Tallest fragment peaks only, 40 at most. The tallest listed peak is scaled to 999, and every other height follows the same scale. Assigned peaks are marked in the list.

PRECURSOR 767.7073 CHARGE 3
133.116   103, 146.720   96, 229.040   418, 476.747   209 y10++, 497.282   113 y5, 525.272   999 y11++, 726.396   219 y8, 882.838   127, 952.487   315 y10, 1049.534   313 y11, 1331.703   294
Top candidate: LGGEAGAAGVGDEPAPPEGTAPGPAR
Estimated confidence: uncertain, 60%
Measured neutral mass: 2300.100 Da

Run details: organism=Homo sapiens. Sample conditions: material: frontal cortex; clinical group: Alzheimer's disease. Digestion was done with trypsin. Precursors were fragmented using HCD; instrument: Orbitrap Eclipse.